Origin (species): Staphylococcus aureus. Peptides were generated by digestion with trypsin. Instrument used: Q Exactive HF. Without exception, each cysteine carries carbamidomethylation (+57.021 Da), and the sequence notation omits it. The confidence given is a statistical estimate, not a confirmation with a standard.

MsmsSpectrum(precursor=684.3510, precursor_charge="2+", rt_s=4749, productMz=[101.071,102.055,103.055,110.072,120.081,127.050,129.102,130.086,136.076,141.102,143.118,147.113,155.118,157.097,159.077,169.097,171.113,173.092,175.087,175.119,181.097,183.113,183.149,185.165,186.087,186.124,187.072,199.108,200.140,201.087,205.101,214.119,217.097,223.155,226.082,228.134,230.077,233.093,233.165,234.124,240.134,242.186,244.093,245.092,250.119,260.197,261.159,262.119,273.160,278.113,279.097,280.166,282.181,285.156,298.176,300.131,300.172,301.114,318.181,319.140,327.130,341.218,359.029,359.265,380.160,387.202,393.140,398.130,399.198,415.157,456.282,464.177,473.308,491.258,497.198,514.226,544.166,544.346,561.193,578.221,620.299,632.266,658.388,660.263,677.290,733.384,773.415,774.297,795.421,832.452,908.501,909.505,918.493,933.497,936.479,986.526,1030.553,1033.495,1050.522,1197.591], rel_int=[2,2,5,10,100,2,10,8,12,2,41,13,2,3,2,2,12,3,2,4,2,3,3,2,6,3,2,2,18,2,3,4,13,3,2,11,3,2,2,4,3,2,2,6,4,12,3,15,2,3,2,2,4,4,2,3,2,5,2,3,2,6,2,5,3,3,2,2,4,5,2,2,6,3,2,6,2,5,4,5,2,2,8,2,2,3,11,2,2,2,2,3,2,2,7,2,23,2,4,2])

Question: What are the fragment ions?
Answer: 147.113 -> y1 | 260.197 -> y2 | 359.265 -> y3 | 473.308 -> y4 | 544.346 -> y5 | 658.388 -> y6 | 773.415 -> y7 | 936.479 -> y8 | 1050.522 -> y9 | 1197.591 -> y10 | 171.113 -> b2 | 318.181 -> b3 | 129.102 -> y1-H2O | 130.086 -> y1-NH3 | 242.186 -> y2-H2O | 456.282 -> y4-NH3 | 1033.495 -> y9-NH3 | 300.172 -> b3-H2O | 143.118 -> a2 | 186.087 -> int NA | 186.124 -> int NV-CO | 214.119 -> int NV | 230.077 -> int DN | 233.165 -> int IF-CO | 234.124 -> int FN-CO | 250.119 -> int NY-CO | 261.159 -> int IF | 262.119 -> int FN | 278.113 -> int NY | 279.097 -> int YD | 285.156 -> int ANV | 300.131 -> int NAN | 301.114 -> int DNA | 393.140 -> int NYD | 399.198 -> int NANV | 415.157 -> int DNAN | 464.177 -> int YDNA | 120.081 -> imm. F | 136.076 -> imm. Y

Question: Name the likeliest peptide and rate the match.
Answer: GIFNYDNANVLK (confident, 99%)

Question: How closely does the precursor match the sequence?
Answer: A theoretical m/z of 684.3513 puts the error at -0.5 ppm.

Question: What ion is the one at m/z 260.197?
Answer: The peak at m/z 260.197 is the ion y2, which here means the last 2 residues (LK), charge 1+.

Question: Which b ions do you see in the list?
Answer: b2 and b3.

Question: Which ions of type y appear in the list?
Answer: y1, y2, y3, y4, y5, y6, y7, y8, y9 and y10.